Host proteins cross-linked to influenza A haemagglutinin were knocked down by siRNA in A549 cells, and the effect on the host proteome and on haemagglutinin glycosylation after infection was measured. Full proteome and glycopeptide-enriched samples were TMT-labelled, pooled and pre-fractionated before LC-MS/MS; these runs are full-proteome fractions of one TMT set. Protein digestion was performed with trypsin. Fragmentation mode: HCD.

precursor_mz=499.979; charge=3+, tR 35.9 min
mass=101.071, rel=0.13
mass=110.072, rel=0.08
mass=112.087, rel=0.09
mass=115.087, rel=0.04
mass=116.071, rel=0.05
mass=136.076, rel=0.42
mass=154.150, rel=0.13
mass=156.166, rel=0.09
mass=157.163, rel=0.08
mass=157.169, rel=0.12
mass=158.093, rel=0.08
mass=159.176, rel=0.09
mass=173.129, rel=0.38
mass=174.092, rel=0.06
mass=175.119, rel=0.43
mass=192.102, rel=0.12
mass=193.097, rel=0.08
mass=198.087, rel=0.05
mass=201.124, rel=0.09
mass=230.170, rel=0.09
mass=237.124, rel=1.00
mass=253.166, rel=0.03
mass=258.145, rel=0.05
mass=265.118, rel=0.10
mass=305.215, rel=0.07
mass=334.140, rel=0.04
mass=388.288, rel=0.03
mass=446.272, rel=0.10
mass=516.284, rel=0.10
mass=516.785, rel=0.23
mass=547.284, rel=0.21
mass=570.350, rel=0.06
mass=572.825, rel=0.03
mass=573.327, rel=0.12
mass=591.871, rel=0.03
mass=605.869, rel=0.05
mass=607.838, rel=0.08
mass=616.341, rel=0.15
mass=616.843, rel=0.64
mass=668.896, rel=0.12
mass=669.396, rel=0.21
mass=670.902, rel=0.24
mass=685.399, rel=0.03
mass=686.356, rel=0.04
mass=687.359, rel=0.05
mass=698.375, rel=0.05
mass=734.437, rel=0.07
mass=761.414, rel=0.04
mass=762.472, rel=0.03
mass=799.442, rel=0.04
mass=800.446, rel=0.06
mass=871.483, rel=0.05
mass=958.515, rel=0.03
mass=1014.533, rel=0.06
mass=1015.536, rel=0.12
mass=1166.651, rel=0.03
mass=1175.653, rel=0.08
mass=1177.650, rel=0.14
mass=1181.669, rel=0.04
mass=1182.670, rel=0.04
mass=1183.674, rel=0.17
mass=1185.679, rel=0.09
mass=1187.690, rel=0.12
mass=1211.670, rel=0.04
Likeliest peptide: (tmtpro)-K(tmtpro)SVESALR
Confidence in the match: 90%
Share of listed intensity explained: 12% | Bonds covered: 5 of 7 | Residues the ladder does not order: S2-E4
Annotated peaks: 112.087: imm. R-NH3, 158.093: y1-NH3, 175.119: y1, 305.215: whole tag, 446.272: y4, 570.350: b5 2+, 605.869: b6 2+, 761.414: y7